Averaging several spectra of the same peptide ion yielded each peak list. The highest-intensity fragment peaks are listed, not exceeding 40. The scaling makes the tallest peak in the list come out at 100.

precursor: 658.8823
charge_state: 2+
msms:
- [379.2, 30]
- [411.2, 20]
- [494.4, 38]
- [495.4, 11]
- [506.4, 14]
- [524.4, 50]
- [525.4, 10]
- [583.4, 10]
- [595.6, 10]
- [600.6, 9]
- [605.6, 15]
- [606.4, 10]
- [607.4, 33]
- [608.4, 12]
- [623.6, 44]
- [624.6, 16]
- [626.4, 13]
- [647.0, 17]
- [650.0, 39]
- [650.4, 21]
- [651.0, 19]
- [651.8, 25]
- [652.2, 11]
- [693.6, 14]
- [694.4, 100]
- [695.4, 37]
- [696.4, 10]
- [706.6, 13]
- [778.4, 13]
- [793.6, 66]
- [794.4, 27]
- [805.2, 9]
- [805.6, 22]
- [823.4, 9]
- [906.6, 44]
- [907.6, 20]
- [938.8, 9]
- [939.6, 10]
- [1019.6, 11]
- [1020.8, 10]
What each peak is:
ion	m/z
y3	379.2
b4	411.2
y4	494.4
y4 M+1	495.4
b5-H2O	506.4
b5	524.4
b5 M+1	525.4
b6-H2O	605.6
y5	607.4
y5 M+1	608.4
b6	623.6
b6 M+1	624.6
p-H2O++	650.0
y6	694.4
y6 M+1	695.4
y7	793.6
y7 M+1	794.4
b8-H2O	805.6
y8	906.6
y8 M+1	907.6
b9	938.8
y9	1019.6
Proposed peptide: SPLLLVSLDGFR, probability 99%
Mods: none
Bond coverage: 7 of 11

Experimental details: Sampled organism(s): Danio rerio. Fragmentation by CID. Expect fragment mass errors of up to 0.5 m/z.